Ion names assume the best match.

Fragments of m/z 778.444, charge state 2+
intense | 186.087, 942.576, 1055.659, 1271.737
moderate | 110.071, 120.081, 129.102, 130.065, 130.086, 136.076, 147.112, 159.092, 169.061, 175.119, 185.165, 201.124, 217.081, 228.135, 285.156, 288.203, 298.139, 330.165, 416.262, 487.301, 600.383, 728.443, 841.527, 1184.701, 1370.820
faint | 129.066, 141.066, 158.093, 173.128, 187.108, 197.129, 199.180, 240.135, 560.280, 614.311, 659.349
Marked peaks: 175.12 y(1), 288.20 y(2), 416.26 y(3), 487.30 y(4), 600.38 y(5), 728.44 y(6), 841.53 y(7), 942.58 y(8), 1055.66 y(9), 1184.70 y(10), 1271.74 y(11), 186.09 b(2), 285.16 b(3), 614.31 b(6), 169.06 b(2)-17, 158.09 a(2), 187.11 internal VS, 217.08 internal SE, 228.14 internal QV, 330.17 internal SEI
Possible peptides:
* GQVSEITLQLAQLR [very strong]
PTMs: none; Elemental formula: C67H118N20O22; Backbone bonds with an ion: 12 of 13; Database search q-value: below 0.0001; Neutral mass: 1554.873 Da

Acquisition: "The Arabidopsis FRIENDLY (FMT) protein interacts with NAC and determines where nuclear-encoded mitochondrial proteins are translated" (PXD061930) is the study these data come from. In terms of species, the sample is from Arabidopsis thaliana. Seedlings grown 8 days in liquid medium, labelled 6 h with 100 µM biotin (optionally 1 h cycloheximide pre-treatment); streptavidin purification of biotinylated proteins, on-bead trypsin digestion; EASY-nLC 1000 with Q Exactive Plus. Experimental condition: material: seedlings; time: 8 days growth, 6 h biotin labelling; medium: liquid medium; extract: streptavidin-purified biotinylated proteins, on-bead trypsin digest. Proteins were proteolysed with trypsin. MS instrument: Q Exactive Plus.